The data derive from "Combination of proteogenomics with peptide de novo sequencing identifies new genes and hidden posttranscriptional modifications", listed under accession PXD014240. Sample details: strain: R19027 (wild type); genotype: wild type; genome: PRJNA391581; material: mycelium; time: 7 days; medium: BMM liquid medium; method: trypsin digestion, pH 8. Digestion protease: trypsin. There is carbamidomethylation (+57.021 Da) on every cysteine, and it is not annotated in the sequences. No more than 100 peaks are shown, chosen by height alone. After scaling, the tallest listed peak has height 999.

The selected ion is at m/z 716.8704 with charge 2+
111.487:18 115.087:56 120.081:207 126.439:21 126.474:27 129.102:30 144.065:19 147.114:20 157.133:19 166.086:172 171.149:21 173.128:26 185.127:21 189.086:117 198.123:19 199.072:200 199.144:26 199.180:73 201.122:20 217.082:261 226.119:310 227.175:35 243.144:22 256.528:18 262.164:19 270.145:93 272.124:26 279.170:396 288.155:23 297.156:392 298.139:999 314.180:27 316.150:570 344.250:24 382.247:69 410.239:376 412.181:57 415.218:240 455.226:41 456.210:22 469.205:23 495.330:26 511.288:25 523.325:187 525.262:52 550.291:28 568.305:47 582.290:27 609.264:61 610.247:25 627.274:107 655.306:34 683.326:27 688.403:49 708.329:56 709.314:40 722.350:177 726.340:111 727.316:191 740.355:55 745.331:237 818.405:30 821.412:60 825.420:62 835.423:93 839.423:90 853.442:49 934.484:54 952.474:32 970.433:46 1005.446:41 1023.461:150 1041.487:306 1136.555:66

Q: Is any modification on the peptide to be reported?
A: Nope.

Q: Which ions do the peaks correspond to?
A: 166.09 [y1 +F], 279.17 [y2 +I], 688.40 [y6], 217.08 [b2 +DT], 316.15 [b3 +V], 415.22 [b4 +V], 745.33 [b8], 1041.49 [b11 +PQA], 199.07 [b2-H2O], 298.14 [b3-H2O], 1136.56 [b12-H2O], 189.09 [a2], 288.16 [a3], 157.13 [internal-AL-CO], 171.15 [internal-VV-CO], 173.13 [internal-TV-CO], 185.13 [internal-AL], 198.12 [internal-PQ-CO], 199.14 [internal-VV], 199.18 [internal-LI-CO], 201.12 [internal-TV], 226.12 [internal-PQ], 227.18 [internal-LI], 272.12 [internal-VGD], 297.16 [internal-PQA], 410.24 [internal-PQAL], 523.33 [internal-PQALI], 120.08 [F immonium]

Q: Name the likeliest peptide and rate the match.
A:
- DTVVGDGTPQALIF [0.99]

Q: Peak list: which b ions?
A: b2, b3, b4, b8 and b11.

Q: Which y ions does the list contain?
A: y1, y2 and y6.

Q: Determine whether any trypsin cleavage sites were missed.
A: There are none.

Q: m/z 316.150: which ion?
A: The annotation at m/z 316.150 is b3, which stands for the first 3 residues (DTV), charge 1+.